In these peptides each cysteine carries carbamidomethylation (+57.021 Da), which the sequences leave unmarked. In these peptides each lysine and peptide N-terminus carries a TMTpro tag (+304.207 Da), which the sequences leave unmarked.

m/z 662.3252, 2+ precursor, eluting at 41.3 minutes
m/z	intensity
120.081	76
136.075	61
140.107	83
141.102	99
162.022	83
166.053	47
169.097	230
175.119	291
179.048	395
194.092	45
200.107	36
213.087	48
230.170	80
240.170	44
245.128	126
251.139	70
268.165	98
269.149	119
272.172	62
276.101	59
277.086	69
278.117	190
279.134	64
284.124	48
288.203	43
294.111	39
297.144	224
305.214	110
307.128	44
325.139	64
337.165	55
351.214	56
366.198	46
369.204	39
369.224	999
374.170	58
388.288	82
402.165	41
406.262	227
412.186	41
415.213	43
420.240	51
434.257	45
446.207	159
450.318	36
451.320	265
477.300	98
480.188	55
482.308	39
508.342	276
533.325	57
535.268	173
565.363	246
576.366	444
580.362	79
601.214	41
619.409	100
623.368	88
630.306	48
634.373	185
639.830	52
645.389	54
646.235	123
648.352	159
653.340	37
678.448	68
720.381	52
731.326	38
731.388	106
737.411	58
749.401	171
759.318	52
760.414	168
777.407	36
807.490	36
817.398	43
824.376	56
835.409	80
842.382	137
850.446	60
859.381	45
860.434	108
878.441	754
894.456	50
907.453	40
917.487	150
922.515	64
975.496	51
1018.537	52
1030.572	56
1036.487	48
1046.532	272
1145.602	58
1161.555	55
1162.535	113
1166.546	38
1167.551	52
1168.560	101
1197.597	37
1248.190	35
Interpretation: DDITEPAVC
Est. probability: 0.99
Molecular formula: C49[13C]7H91N11[15N]2O21S | Monoisotopic mass: 1322.6349 Da | Share of listed intensity explained: 27% | Bonds covered: 8 of 8 | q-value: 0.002 | Source protein: Junction plakoglobin (Jup, Q02257) | Protein positions: 449-457 | Species: Mus musculus | Observed mass: 1322.636 Da | Cleavage: one end was not made by the enzyme
Peak assignments: y1 at 179.048, y2 at 278.117, y4 at 446.207, b1 at 420.240, b2 at 535.268, b3 at 648.352, b4 at 749.401, b5 at 878.441, b6 at 975.496, b7 at 1046.532, b8 at 1145.602, b4-H2O at 731.388, b5-H2O at 860.434, a5 at 850.446, a7 at 1018.537, internal-PAV at 268.165, whole tag at 305.214

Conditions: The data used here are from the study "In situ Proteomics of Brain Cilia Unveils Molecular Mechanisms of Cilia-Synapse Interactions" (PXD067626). Source organism: Mus musculus. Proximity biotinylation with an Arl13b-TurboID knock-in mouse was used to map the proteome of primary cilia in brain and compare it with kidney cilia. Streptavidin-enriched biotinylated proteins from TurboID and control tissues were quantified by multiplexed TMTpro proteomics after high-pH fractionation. Streptavidin bead enrichment of biotinylated proteins, on-bead trypsin digestion, TMTpro labelling, pooling, high-pH reversed-phase fractionation (6 or 12 fractions); nanoLC on Accucore C18 with FAIMS on Orbitrap Exploris 480 or Ascend, HCD MS2. Peptides were generated by digestion with trypsin. The fragments were produced by HCD.